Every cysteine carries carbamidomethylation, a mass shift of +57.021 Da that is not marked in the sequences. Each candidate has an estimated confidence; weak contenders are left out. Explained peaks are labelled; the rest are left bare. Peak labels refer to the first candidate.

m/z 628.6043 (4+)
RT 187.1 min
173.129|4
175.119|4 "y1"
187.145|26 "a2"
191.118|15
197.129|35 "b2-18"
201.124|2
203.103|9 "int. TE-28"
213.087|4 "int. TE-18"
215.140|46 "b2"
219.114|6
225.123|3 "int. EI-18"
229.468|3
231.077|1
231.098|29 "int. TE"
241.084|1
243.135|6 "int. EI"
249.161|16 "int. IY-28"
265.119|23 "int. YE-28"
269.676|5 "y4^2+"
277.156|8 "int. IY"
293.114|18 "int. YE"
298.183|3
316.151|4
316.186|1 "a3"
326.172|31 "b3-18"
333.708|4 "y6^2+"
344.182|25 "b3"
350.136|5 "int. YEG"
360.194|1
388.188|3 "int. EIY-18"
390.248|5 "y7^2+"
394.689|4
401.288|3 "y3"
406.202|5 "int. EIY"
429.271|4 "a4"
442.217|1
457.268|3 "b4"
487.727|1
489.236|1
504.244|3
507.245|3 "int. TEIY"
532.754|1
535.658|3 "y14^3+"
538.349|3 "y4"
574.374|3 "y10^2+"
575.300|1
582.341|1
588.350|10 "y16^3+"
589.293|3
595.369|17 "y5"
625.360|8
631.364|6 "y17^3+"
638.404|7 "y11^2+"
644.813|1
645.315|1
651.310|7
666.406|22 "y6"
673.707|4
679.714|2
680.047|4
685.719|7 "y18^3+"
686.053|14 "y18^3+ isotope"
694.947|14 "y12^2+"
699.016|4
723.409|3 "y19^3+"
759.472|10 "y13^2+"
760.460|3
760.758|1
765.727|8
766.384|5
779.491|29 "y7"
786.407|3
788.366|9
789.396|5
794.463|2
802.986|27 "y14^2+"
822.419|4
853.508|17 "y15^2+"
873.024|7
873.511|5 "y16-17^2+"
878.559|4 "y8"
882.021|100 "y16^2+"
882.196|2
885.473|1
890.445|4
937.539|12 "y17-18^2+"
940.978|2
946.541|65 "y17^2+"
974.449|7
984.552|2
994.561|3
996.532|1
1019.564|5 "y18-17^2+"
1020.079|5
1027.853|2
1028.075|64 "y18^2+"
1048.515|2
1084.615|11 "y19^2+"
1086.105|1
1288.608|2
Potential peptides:
  ITEIYEGTSEIQRLVIAGHLLR 0.99
Molecular formula: C112H187N31O34; Theoretical neutral mass: 2510.3857 Da; Precursor mass error: +1.0 ppm; Intensity explained: 82%; Backbone bonds with an ion: 18 of 21; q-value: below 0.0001; Taxon: Mus musculus
Further peaks fit a co-eluting peptide: FASLDVTHAALVNSLWHFGGNEK [z=4] - 219.114: b2, 504.244: y5, 651.310: y6, 788.366: y7, 974.449: y8, 1288.608: y11

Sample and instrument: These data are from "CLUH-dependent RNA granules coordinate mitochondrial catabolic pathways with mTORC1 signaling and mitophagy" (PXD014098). In terms of species, the sample is from Mus musculus. Sample details: material: primary hepatocytes; genotype: liver-specific Cluh knockout. Digestion enzyme: trypsin. MS/MS on Q Exactive, fragmentation by HCD.